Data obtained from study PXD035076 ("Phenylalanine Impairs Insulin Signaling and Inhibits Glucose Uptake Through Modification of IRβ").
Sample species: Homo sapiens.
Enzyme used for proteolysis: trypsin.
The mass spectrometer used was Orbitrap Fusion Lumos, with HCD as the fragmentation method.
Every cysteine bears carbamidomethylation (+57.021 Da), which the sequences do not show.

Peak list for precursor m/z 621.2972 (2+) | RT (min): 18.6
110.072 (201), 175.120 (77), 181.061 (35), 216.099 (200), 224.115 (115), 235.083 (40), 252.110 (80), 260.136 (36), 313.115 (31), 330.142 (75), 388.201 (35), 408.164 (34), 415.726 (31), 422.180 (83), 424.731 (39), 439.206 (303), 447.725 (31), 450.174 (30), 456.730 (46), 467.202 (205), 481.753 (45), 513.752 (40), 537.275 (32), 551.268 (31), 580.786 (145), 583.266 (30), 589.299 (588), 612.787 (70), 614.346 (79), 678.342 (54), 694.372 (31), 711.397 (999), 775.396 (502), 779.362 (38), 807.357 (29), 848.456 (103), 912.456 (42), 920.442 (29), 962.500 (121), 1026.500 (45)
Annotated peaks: 175.120 y1, 678.342 y5, 775.396 y6, 388.201 y6^2+, 912.456 y7, 456.730 y7^2+, 1026.500 y8, 513.752 y8^2+, 216.099 b2, 330.142 b3, 467.202 b4, 807.357 b7, 920.442 b8, 614.346 y5-CH4SO, 711.397 y6-CH4SO, 848.456 y7-CH4SO, 424.731 y7-CH4SO^2+, 962.500 y8-CH4SO, 481.753 y8-CH4SO^2+, 313.115 b3-NH3, 450.174 b4-NH3, 439.206 a4, 779.362 a7, 589.299 prec-CH4SO^2+, 612.787 prec-NH3^2+, 110.072 immonium H
Match: SQNHPGWLM(ox)R, 99%
Chemical formula: C53H80N18O15S; Mass error: +2.2 ppm; Share of listed intensity explained: 84%; Measured neutral mass: 1240.580 Da